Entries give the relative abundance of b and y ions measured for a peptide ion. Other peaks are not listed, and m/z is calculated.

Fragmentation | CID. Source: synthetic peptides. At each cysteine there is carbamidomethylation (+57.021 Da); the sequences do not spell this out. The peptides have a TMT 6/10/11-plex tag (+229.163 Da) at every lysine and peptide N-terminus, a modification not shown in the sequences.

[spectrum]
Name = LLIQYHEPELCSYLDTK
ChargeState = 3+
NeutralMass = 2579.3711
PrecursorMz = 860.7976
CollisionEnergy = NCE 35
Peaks
343.254: 8 "b1"
376.276: 31 "y1"
456.338: 9 "b2"
477.323: 45 "y2"
478.269: 7 "y6^2+"
558.284: 5 "y7^2+"
563.827: 100 "b7^2+"
569.422: 16 "b3"
592.350: 37 "y3"
612.353: 9 "b8^2+"
614.826: 5 "y8^2+"
676.874: 33 "b9^2+"
679.347: 3 "y9^2+"
697.481: 48 "b4"
705.434: 39 "y4"
727.874: 32 "y10^2+"
733.416: 28 "b10^2+"
792.395: 7 "y11^2+"
813.432: 27 "b11^2+"
868.498: 16 "y5"
938.479: 20 "b13^2+"
942.456: 5 "y13^2+"
955.530: 31 "y6"
995.021: 15 "b14^2+"
997.603: 24 "b6"
1006.485: 2 "y14^2+"
1052.535: 60 "b15^2+"
1063.027: 3 "y15^2+"
1103.059: 12 "b16^2+"
1115.560: 28 "y7"
1119.569: 6 "y16^2+"
1126.646: 59 "b7"
1228.645: 11 "y8"
1352.741: 2 "b9"
1357.687: 3 "y9"
1454.740: 51 "y10"
1465.825: 2 "b10"
1583.782: 5 "y11"

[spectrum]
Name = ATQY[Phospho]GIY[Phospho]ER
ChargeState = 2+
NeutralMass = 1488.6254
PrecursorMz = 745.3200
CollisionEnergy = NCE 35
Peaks
301.207: 62 "b1"
304.162: 22 "y2"
330.641: 5 "y4^2+"
359.152: 8 "y5^2+"
402.255: 27 "b2"
480.667: 2 "y6^2+"
530.314: 88 "b3"
544.696: 28 "y7^2+"
547.191: 66 "y3"
595.220: 6 "y8^2+"
660.275: 46 "y4"
717.297: 100 "y5"
773.343: 50 "b4"
830.365: 12 "b5"
943.449: 60 "b6"
960.326: 54 "y6"
1088.385: 8 "y7"
1186.478: 41 "b7"
1189.433: 74 "y8"
1315.521: 64 "b8"

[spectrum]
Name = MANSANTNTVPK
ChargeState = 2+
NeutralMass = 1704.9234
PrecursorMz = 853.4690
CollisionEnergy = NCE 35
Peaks
361.211: 5 "b1"
376.276: 10 "y1"
432.248: 4 "b2"
473.328: 100 "y2"
501.793: 5 "y7^2+"
546.291: 6 "b3"
572.397: 6 "y3"
633.323: 6 "b4"
673.445: 4 "y4"
704.360: 8 "b5"
787.488: 6 "y5"
818.403: 9 "b6"
888.535: 3 "y6"
919.451: 4 "b7"
1002.578: 6 "y7"
1033.493: 7 "b8"
1073.615: 4 "y8"
1134.541: 15 "b9"
1160.647: 3 "y9"
1233.609: 41 "b10"
1274.690: 3 "y10"
1330.662: 2 "b11"
1345.727: 3 "y11"